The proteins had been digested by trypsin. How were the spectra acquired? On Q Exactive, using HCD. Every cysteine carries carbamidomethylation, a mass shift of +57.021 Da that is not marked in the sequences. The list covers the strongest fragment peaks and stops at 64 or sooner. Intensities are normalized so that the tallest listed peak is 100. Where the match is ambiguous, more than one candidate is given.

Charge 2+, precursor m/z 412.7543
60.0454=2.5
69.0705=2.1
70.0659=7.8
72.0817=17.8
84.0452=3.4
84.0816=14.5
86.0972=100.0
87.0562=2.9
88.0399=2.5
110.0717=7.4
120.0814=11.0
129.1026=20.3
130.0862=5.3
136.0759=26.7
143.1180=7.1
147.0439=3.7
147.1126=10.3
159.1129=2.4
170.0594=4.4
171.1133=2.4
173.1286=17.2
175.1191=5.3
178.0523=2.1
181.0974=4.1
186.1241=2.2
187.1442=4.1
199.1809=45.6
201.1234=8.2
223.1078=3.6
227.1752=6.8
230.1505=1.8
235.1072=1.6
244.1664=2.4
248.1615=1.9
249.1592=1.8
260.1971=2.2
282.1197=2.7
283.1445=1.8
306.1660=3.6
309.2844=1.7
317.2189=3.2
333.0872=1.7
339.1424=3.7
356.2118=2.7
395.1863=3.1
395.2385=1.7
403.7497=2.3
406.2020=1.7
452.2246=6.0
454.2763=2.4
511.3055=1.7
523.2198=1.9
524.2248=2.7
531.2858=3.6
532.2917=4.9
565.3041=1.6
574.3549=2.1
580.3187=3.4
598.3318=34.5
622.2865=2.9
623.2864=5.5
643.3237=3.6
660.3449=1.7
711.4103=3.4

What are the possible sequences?
LISGHGLK, very strong

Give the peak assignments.
y1 147.11
y2 260.20
y3 317.22
y4 454.28
y5 511.31
y6 598.33
y7 711.41
y7 2+ 356.21
b2 227.18
b6 565.30
y1-H2O 129.10
y1-NH3 130.09
y6-H2O 580.32
a2 199.18
precursor-H2O 2+ 403.75
int GL-CO 143.12
int GL 171.11
int IS-CO 173.13
int IS 201.12
int SGH 282.12
int SGHG 339.14
imm S 60.05
imm K-NH3 84.08
imm L/I 86.10
imm H 110.07

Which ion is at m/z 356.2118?
The peak at m/z 356.2118 belongs to y7 2+, i.e. the last 7 residues (ISGHGLK), charge 2+.

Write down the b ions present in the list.
b2 and b6.